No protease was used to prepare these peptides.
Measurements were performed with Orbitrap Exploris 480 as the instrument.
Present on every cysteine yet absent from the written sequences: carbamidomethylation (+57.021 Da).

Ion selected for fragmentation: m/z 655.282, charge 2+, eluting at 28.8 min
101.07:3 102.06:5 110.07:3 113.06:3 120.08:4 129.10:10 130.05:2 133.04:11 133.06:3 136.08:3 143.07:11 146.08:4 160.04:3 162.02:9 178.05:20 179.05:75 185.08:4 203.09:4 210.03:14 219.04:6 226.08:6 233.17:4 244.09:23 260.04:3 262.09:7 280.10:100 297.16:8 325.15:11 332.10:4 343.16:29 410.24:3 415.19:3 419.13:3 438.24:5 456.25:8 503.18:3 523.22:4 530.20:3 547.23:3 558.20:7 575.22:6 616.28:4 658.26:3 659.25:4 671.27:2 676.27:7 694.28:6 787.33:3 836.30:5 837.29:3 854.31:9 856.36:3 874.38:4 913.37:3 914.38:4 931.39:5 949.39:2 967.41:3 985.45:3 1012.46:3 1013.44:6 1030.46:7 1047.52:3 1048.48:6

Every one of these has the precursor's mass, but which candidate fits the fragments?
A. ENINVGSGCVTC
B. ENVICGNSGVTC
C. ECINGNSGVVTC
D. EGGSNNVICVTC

Option B.

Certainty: firm
Peak annotations:
- a1, 102.06
- imm(C(cam)), 133.04
- y1, 179.05
- b2-18, 226.08
- b2, 244.09
- y2-18, 262.09
- y2, 280.10
- b3-18, 325.15
- CGN internal, 332.10
- b3, 343.16
- CGNS internal, 419.13
- b4-18, 438.24
- b4, 456.25
- y5, 523.22
- b5, 616.28
- y7-18, 676.27
- y7, 694.28
- y8-18, 836.30
- y8-17, 837.29
- y8, 854.31
- b8-18, 856.36
- b8, 874.38
- b9-18, 913.37
- b9-17, 914.38
- b9, 931.39
- y9-18, 949.39
- y9, 967.41
- b10-18, 1012.46
- b10-17, 1013.44
- b10, 1030.46